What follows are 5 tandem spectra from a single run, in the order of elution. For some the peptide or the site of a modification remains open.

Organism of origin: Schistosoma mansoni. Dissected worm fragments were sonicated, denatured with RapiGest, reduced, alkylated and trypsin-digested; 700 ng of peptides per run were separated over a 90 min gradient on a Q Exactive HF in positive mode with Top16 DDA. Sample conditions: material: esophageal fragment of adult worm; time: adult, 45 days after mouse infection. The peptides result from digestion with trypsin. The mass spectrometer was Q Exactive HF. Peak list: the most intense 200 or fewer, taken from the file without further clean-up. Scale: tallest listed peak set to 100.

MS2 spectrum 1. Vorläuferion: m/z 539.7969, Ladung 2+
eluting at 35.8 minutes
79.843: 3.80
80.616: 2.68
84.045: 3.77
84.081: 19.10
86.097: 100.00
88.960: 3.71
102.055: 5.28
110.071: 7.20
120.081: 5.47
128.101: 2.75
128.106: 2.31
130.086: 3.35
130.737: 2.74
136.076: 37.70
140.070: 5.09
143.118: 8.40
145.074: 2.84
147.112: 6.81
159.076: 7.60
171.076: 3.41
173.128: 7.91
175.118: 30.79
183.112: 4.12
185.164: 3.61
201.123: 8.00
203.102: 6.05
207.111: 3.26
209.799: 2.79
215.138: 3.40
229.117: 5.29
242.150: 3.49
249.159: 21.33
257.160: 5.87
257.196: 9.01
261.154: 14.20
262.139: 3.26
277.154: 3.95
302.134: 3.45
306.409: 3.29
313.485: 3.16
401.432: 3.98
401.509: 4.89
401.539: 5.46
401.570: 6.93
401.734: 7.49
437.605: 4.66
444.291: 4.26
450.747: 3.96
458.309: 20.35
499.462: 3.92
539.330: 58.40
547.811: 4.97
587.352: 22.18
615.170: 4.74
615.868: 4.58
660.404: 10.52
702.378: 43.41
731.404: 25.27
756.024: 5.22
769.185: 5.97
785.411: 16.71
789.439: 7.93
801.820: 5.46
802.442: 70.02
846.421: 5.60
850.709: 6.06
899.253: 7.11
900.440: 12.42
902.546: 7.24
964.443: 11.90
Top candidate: LYAGTEAVVR - tentative, 45%; alternatively another sequence or form - tentative, 55%
Fragment ions: Imm-E-H2O (84.045), Imm-L/I (86.097), Imm-E (102.055), Imm-Y (136.076), int(GT) (159.076), y1 (175.118), a2 (249.159), y2-NH3 (257.160), b2 (277.154), int(TEA) (302.134), y4 (444.291), y7 (731.404), y8-NH3 (785.411), y8 (802.442)

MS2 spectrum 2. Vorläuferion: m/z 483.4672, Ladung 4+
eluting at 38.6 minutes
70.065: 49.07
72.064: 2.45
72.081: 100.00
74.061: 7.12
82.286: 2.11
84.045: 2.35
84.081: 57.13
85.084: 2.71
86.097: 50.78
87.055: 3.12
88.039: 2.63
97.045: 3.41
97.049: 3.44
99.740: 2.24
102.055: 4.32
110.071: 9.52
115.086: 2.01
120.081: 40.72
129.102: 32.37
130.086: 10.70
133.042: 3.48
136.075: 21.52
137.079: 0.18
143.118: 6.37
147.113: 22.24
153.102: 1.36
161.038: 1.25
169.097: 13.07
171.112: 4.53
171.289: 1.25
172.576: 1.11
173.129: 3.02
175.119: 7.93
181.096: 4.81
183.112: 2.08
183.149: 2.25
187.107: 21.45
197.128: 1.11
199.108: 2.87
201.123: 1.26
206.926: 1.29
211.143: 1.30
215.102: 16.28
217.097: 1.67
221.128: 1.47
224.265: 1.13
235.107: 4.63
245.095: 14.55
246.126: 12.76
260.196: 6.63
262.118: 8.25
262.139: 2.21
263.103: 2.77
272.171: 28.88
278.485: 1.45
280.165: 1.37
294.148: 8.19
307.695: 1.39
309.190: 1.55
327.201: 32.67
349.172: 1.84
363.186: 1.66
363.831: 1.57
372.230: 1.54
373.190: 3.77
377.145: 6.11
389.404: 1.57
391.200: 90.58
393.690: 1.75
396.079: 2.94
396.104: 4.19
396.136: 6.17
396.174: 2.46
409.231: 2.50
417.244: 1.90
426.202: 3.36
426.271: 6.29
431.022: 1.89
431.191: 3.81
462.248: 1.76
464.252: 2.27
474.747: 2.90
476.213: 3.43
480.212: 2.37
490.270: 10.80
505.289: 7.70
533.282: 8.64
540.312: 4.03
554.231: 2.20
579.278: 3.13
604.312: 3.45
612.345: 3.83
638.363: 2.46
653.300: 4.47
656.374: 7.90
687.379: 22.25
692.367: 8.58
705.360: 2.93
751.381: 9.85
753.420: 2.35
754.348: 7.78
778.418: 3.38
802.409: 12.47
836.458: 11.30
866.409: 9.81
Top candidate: no reliable match
Part of the spectrum fits: VDFNVPM[Oxidation]K, 2+, precursor 483.24. Ions: y1 (147.113), b2 (215.102), y2 (294.148), y3 (391.200), b4 (476.213), y4 (490.270), y5 (604.312), y6 (751.381), y7 (866.409)

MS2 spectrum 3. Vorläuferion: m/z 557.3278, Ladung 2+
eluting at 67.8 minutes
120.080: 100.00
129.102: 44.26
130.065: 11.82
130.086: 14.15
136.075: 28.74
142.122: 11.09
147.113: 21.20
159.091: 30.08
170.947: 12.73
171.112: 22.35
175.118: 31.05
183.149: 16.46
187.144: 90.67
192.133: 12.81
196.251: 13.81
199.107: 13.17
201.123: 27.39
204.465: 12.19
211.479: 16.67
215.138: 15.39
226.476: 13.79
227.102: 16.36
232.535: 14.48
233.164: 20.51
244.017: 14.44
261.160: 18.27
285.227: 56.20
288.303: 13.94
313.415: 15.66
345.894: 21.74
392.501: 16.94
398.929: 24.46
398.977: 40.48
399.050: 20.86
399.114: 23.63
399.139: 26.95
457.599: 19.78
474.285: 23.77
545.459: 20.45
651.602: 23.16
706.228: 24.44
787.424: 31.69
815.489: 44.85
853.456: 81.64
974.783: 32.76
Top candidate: unknown

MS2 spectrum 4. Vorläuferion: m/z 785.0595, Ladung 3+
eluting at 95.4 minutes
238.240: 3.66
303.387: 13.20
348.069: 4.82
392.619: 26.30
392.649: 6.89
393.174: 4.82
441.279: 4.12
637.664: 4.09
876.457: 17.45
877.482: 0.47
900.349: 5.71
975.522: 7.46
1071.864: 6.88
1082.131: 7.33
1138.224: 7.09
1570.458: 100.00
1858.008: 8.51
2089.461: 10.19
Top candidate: no confident match

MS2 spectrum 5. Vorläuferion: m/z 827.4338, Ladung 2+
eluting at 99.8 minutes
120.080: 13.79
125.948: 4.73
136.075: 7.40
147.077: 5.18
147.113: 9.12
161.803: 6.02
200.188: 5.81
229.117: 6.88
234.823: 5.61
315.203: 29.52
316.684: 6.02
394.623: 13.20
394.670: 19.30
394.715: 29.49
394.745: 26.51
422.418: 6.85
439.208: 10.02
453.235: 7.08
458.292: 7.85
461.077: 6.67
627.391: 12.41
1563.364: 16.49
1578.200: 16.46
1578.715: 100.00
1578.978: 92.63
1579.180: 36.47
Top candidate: none found